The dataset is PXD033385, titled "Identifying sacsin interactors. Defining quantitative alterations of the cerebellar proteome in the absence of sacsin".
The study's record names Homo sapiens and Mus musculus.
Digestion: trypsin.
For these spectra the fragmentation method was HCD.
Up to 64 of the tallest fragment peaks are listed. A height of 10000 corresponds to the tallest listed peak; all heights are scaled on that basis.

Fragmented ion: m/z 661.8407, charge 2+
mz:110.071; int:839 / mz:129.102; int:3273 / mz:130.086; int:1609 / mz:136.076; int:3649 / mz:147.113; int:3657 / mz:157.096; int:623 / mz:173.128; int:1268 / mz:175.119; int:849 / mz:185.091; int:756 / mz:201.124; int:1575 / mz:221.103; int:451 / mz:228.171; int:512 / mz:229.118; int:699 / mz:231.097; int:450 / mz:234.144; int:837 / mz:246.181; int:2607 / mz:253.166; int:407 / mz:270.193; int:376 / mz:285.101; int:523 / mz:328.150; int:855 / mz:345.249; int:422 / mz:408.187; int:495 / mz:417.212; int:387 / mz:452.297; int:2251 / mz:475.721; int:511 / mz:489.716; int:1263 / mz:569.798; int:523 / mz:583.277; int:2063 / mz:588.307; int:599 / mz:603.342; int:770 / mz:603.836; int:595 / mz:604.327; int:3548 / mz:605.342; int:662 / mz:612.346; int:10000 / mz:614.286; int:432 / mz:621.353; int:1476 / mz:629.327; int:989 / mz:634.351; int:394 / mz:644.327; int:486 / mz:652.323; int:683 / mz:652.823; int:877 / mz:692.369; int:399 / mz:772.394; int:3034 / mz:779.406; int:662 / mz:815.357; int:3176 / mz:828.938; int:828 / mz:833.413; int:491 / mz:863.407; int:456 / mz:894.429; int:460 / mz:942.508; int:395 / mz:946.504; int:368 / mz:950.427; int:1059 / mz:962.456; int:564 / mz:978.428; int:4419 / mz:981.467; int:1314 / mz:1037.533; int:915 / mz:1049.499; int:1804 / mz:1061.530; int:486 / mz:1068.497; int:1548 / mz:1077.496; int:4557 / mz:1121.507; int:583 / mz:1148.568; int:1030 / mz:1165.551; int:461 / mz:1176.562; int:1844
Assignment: DIRNDSNYVVK, 99%
Modifications: none | Calculated monoisotopic mass: 1321.6626 Da | Precursor mass error: +3.2 ppm | Bonds covered: 7 of 10 | Protein: Mast/stem cell growth factor receptor Kit (Kit, P05532) | Position in protein: 818-828 | Protein's organism: Mus musculus
Assignments:
mz:110.071; int:839; annotation:n/a / mz:129.102; int:3273; annotation:y1-18 / mz:130.086; int:1609; annotation:y1-17 / mz:136.076; int:3649; annotation:Imm-Y / mz:147.113; int:3657; annotation:y1 / mz:157.096; int:623; annotation:n/a / mz:173.128; int:1268; annotation:n/a / mz:175.119; int:849; annotation:n/a / mz:185.091; int:756; annotation:n/a / mz:201.124; int:1575; annotation:a2 / mz:221.103; int:451; annotation:n/a / mz:228.171; int:512; annotation:y2-18 / mz:229.118; int:699; annotation:b2 / mz:231.097; int:450; annotation:n/a / mz:234.144; int:837; annotation:n/a / mz:246.181; int:2607; annotation:y2 / mz:253.166; int:407; annotation:n/a / mz:270.193; int:376; annotation:int(IR) / mz:285.101; int:523; annotation:n/a / mz:328.150; int:855; annotation:n/a / mz:345.249; int:422; annotation:y3 / mz:408.187; int:495; annotation:b7^2 / mz:417.212; int:387; annotation:n/a / mz:452.297; int:2251; annotation:n/a / mz:475.721; int:511; annotation:n/a / mz:489.716; int:1263; annotation:b8^2 / mz:569.798; int:523; annotation:n/a / mz:583.277; int:2063; annotation:n/a / mz:588.307; int:599; annotation:n/a / mz:603.342; int:770; annotation:n/a / mz:603.836; int:595; annotation:n/a / mz:604.327; int:3548; annotation:y10^2 / mz:605.342; int:662; annotation:n/a / mz:612.346; int:10000; annotation:n/a / mz:614.286; int:432; annotation:b5 / mz:621.353; int:1476; annotation:n/a / mz:629.327; int:989; annotation:n/a / mz:634.351; int:394; annotation:n/a / mz:644.327; int:486; annotation:n/a / mz:652.323; int:683; annotation:n/a / mz:652.823; int:877; annotation:n/a / mz:692.369; int:399; annotation:n/a / mz:772.394; int:3034; annotation:n/a / mz:779.406; int:662; annotation:n/a / mz:815.357; int:3176; annotation:b7 / mz:828.938; int:828; annotation:n/a / mz:833.413; int:491; annotation:n/a / mz:863.407; int:456; annotation:n/a / mz:894.429; int:460; annotation:n/a / mz:942.508; int:395; annotation:n/a / mz:946.504; int:368; annotation:n/a / mz:950.427; int:1059; annotation:a8 / mz:962.456; int:564; annotation:n/a / mz:978.428; int:4419; annotation:b8 / mz:981.467; int:1314; annotation:n/a / mz:1037.533; int:915; annotation:n/a / mz:1049.499; int:1804; annotation:a9 / mz:1061.530; int:486; annotation:n/a / mz:1068.497; int:1548; annotation:n/a / mz:1077.496; int:4557; annotation:b9 / mz:1121.507; int:583; annotation:n/a / mz:1148.568; int:1030; annotation:a10 / mz:1165.551; int:461; annotation:n/a / mz:1176.562; int:1844; annotation:b10